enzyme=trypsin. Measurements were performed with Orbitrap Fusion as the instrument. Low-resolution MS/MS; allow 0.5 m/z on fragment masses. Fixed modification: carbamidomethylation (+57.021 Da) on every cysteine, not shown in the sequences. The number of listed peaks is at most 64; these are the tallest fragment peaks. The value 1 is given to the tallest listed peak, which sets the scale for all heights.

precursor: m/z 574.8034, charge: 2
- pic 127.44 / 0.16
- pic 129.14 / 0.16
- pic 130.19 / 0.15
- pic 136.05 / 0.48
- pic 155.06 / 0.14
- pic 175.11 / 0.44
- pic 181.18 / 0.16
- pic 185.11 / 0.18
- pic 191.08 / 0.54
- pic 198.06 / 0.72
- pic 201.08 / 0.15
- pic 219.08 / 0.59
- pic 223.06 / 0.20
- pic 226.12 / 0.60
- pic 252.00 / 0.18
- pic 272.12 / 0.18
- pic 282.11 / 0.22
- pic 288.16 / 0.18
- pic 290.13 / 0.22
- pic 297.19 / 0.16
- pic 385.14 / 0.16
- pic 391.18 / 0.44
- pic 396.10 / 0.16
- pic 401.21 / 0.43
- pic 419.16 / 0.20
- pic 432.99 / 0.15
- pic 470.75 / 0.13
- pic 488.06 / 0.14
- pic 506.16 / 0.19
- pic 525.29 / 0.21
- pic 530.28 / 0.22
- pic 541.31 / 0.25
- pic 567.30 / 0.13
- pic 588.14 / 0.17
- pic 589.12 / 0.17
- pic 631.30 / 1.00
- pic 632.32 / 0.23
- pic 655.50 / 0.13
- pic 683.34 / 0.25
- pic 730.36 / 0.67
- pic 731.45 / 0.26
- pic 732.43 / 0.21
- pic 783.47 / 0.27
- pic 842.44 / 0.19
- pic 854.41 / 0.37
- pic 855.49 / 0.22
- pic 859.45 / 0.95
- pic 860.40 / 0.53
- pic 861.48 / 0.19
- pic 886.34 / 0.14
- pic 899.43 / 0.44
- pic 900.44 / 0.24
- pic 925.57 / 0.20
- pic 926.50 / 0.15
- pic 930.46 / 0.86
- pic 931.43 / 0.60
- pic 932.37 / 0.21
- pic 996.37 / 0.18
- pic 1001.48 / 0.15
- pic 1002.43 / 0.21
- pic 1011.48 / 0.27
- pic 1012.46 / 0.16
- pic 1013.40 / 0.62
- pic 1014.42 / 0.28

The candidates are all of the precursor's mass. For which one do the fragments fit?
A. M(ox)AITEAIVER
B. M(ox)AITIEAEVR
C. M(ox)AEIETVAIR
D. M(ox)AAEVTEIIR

Candidate D, M(ox)AAEVTEIIR. Matched b and y ions: 5 for A, 5 for B, 7 for C and 13 for D.

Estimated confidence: 0.99
Annotated peaks:
175.11  y1
191.08  a2
201.08  b2-H2O
219.08  b2
272.12  b3-H2O
288.16  y2
290.13  b3
401.21  y3
419.16  b4
530.28  y4
631.30  y5
632.32  y5 isotope
730.36  y6
731.45  y6 isotope
842.44  y7-NH3
859.45  y7
860.40  y7 isotope
930.46  y8
931.43  y8 isotope
1001.48  y9